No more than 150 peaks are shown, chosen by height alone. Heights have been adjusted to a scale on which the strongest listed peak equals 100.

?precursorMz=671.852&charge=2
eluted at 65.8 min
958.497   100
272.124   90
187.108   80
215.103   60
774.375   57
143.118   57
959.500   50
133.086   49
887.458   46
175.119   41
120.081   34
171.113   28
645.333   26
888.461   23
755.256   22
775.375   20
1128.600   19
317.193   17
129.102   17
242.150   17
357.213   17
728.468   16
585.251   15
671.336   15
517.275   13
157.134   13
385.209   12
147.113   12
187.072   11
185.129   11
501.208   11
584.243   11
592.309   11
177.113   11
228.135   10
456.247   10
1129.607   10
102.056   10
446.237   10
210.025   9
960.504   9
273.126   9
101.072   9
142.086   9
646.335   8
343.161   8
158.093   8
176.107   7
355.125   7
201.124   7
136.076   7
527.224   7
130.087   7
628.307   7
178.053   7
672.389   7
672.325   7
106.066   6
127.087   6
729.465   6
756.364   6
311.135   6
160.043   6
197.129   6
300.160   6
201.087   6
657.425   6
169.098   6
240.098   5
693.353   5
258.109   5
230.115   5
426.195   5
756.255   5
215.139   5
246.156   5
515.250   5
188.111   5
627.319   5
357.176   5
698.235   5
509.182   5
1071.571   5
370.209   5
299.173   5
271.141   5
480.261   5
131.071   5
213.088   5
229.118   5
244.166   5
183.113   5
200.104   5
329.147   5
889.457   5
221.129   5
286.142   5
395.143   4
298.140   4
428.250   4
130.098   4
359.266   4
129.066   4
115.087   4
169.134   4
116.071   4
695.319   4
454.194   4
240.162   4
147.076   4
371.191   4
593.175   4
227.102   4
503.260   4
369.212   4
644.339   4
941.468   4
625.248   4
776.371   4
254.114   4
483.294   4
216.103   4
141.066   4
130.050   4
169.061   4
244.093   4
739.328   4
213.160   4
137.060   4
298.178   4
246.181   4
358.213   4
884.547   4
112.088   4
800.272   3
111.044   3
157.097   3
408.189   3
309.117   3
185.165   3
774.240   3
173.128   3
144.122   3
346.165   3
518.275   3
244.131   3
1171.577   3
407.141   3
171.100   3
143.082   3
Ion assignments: y1 175.119; y2 246.156; y3 317.193; y4 446.237; y5 517.275; y6 645.333; y7 774.375; y8 887.458; y9 958.497; y10 1071.571; y11 1128.600; b2 215.103; b3 272.124; b4 385.209; b5 456.247; y1-NH3 158.093; y6-H2O 627.319; y6-NH3 628.307; y7-H2O 756.364; y9-NH3 941.468; b3-H2O 254.114; a2 187.108; a3 244.131; a4 357.213; a5 428.250; int AA-CO 115.087; int VG-CO 129.102; int AA 143.082; int GI-CO 143.118; int VG 157.097; int IA-CO 157.134; int GI 171.113; int IA 185.129; int QA 200.104; int AE 201.087; int EQ-CO 230.115; int EQ-H2O 240.098; int GIA 242.150; int EQ 258.109; int EQA-H2O 311.135; int EQA 329.147; int AEAA 343.161; int IEQ 371.191; imm(Q) 101.072; imm(E) 102.056; imm(R-NH3) 112.088; int GI-CO M+1 144.122; a2 M+1 188.111; b3 M+1 273.126; a4 M+1 358.213; y5 M+1 518.275; y6 M+1 646.335; y7 M+1 775.375; y8 M+1 888.461; y8 M+2 889.457; y9 M+1 959.500; y9 M+2 960.504; y11 M+1 1129.607
Putative peptide: DVGIAIEQAEAAR
Estimated confidence: high, 99%
Modified residues: none
Molecular formula: C56H95N17O21
Calculated monoisotopic mass: 1341.6888 Da
Bonds covered: 11 of 12
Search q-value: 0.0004
Protein: Spfh domain/band 7 family protein, putative (MSMEG_1517, A0QSL1)
Protein positions: 272-284
Precursor neutral mass: 1341.689 Da
Order not shown by the fragments: D1-V2

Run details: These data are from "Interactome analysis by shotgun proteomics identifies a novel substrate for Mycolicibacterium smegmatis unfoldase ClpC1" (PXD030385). Taxon: Mycolicibacterium smegmatis MC2 155. Cleavage enzyme: trypsin. Acquisition instrument: Q Exactive.